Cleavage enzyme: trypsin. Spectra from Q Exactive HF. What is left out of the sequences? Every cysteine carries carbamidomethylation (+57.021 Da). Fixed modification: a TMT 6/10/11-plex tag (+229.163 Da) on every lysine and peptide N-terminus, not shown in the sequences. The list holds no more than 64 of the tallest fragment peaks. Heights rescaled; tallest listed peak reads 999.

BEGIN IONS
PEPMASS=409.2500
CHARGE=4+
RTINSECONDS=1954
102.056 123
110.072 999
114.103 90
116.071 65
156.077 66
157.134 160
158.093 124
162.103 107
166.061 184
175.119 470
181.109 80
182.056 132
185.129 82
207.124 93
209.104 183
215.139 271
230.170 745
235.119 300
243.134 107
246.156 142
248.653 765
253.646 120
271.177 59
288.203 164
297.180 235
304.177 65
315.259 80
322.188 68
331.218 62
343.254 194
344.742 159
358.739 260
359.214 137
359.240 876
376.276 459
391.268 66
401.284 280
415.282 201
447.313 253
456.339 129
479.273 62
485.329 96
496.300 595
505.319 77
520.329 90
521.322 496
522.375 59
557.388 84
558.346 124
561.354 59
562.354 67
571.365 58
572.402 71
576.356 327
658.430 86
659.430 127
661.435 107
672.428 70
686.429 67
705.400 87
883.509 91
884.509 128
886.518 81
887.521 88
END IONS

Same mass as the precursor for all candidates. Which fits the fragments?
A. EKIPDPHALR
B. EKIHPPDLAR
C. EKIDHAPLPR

A, i.e. EKIPDPHALR. Tally of matched b and y ions: 10 for A, 6 for B and 4 for C.

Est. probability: 99%
Labelled peaks: {"Imm-E": 102.06, "Imm-H": 110.07, "internal AL-CO": 157.13, "y1-NH3": 158.09, "y1": 175.12, "internal HA-CO": 181.11, "internal AL": 185.13, "internal PH-CO": 207.12, "internal HA": 209.10, "cleaved tag": 230.17, "internal PH": 235.12, "y4++": 248.65, "y2-NH3": 271.18, "y2": 288.20, "y5++": 297.18, "internal HAL": 322.19, "a1": 331.22, "b2++": 358.74, "b1": 359.21, "y3": 359.24, "b3++": 415.28, "y4-NH3": 479.27, "y4": 496.30, "b5++": 521.32}